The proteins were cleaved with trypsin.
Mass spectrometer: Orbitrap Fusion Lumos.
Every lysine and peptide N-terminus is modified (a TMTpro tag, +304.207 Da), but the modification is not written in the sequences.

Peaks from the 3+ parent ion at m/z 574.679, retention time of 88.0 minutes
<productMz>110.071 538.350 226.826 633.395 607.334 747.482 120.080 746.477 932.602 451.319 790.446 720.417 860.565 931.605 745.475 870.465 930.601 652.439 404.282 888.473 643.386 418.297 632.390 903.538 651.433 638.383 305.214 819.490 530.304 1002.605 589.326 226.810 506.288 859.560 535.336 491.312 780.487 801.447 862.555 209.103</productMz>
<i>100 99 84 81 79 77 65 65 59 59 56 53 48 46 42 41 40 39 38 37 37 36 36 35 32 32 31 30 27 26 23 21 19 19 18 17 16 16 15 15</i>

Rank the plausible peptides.
SNTLVIFINQIR
Reliability: very strong, 99%

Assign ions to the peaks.
607.334: b_3 | 120.080: Imm-F | 720.417: b_4 | 643.386: y_5 | 903.538: y_7 | 305.214: intact tag | 819.490: b_5 | 530.304: y_4 | 1002.605: y_8 | 589.326: b_3-H2O | 506.288: b_2

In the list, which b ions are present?
b2, b3, b4 and b5.

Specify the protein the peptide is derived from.
Protein RecA (recA, P62212), residues 195 to 206.